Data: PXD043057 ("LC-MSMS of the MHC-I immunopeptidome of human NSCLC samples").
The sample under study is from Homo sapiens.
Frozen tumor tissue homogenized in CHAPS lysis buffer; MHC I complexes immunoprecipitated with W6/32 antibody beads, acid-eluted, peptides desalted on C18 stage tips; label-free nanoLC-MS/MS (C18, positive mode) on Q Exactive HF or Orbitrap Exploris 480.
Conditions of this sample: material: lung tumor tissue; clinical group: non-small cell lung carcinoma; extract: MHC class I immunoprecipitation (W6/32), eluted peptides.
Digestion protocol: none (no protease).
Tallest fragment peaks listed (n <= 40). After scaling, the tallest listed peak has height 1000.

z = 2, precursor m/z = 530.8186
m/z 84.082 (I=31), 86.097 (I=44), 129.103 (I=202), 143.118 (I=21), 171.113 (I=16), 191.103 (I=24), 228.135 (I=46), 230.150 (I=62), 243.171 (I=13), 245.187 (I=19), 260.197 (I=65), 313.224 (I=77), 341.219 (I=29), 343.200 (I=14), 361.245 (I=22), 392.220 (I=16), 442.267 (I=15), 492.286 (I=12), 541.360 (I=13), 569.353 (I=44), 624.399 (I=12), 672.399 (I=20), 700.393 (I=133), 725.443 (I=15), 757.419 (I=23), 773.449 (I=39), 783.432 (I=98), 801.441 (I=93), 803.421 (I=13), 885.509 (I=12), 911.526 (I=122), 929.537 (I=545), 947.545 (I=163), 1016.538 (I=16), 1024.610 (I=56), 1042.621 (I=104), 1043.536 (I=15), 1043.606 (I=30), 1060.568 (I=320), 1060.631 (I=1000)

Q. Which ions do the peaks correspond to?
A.
260.197 → y2 +KL
361.245 → y3 +T
492.286 → y4 +M
569.353 → b5
700.393 → b6 +M
801.441 → b7 +T
929.537 → b8 +K
243.171 → y2-17
783.432 → b7-18
392.220 → b7-18^2
911.526 → b8-18
541.360 → a5
672.399 → a6
773.449 → a7
1060.631 → prec
84.082 → K-17 immonium
86.097 → L/I immonium

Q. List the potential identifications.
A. {"GRNKIMTKL": 0.99}